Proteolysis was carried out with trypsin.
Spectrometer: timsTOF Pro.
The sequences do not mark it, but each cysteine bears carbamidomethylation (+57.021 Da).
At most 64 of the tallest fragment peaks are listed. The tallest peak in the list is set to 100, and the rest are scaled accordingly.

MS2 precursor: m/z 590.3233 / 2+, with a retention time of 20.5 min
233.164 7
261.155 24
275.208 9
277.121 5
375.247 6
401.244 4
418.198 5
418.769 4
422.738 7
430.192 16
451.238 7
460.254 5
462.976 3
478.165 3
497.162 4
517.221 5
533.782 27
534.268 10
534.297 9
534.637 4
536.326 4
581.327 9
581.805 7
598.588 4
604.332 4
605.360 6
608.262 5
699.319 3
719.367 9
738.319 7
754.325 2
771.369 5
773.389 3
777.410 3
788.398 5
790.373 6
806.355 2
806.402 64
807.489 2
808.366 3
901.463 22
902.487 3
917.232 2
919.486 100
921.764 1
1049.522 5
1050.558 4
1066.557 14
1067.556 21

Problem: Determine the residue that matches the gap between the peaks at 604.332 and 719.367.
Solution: The gap equals 115.035 and corresponds to aspartate (D), which has a residue mass of 115.027.

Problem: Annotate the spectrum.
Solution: 275.208 is y2 +KK | 604.332 is y5 +NTN | 719.367 is y6 +D | 806.402 is y7 +S | 919.486 is y8 +L | 460.254 is y8++ | 1066.557 is y9 +F | 533.782 is y9++ | 261.155 is b2 +IF | 788.398 is y7-H2O | 901.463 is y8-H2O | 451.238 is y8-H2O++ | 1049.522 is y9-NH3 | 773.389 is b7-H2O | 233.164 is a2 | 581.327 is precursor-H2O++ | 581.805 is precursor-NH3++ | 430.192 is int. LSDN

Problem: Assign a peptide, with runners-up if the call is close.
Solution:
1. IFLSDNTNKK (prob. 0.99)

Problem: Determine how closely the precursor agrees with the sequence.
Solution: +2.1 ppm, based on a calculated m/z of 590.3220.